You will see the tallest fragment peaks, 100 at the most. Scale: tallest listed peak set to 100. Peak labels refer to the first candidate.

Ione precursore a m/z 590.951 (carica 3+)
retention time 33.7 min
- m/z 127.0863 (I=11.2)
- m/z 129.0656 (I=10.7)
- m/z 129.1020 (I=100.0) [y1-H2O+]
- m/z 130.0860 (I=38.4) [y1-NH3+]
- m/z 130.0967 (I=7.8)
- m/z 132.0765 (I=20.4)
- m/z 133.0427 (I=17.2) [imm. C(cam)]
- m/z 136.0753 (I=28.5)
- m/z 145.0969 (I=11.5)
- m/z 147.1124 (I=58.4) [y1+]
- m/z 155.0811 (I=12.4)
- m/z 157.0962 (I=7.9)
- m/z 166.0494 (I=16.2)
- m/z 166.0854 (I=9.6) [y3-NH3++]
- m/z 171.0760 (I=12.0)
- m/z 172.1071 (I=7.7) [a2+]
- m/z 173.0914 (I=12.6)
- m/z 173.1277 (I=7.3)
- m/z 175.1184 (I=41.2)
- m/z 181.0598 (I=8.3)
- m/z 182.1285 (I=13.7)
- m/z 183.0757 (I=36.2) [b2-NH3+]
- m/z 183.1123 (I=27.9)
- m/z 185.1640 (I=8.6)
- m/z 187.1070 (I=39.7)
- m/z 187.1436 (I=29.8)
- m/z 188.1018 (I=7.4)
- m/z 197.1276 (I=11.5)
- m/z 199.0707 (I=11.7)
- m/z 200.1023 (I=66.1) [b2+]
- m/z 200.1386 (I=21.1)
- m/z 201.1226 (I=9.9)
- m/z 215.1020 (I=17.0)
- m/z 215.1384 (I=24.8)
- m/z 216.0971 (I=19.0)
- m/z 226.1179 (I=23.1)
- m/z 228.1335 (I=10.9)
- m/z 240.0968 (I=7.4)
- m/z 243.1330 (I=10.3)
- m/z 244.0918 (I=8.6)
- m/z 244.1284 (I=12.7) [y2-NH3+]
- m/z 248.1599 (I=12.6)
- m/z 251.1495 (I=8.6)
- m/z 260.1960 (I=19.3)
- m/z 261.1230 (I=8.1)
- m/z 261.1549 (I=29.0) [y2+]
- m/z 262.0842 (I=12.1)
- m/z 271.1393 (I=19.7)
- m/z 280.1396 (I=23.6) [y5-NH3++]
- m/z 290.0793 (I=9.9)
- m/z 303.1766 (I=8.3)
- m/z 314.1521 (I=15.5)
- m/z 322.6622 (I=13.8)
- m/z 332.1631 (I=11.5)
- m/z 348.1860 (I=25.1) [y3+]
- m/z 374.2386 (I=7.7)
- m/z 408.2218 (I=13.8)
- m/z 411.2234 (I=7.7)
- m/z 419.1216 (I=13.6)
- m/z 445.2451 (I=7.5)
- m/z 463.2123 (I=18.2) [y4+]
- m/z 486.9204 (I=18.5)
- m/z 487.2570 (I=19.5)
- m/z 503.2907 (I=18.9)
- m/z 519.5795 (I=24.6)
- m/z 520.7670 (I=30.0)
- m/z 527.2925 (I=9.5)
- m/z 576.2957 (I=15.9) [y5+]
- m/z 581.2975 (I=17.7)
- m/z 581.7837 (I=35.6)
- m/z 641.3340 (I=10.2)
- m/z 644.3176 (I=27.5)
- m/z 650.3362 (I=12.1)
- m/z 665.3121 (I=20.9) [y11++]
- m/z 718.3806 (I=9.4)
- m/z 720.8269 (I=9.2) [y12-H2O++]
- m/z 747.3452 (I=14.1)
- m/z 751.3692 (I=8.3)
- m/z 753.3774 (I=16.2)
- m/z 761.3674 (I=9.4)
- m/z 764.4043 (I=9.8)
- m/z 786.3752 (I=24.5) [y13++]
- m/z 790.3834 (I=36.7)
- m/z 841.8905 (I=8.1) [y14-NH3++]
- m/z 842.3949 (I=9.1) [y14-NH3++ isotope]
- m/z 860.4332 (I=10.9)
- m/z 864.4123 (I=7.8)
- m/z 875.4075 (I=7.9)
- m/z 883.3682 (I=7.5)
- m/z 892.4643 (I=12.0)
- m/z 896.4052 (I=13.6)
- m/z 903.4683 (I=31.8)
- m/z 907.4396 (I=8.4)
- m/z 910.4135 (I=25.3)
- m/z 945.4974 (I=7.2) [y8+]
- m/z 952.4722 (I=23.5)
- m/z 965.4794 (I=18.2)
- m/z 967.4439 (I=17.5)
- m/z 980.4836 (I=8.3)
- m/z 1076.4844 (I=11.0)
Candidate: AQLESC(+57.02)HQQLLDSNK
Assignment confidence: 0.99
Close rivals: nothing close
Modified residues: carbamidomethylation on C6; Elemental formula: C72H119N23O27S; Calculated mass: 1769.8366 Da; Cleavages seen: 8 of 14; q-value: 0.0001; Protein: Myosin phosphatase Rho interacting protein (LOC115570930, A0A671V704); Measured neutral mass: 1769.831 Da; Order not fixed by the main ion series: A1-Q2, L3-E4, S5-H7, Q8-L10

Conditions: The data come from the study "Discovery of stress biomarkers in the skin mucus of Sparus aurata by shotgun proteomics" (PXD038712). Sampled organism(s): Sparus aurata. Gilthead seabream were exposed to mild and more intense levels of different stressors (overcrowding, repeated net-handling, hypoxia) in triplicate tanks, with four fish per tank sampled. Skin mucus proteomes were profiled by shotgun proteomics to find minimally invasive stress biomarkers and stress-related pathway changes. Sample conditions: material: skin mucus; treatment: hypoxia. Proteins were cut into peptides with trypsin. MS/MS acquired on Q Exactive.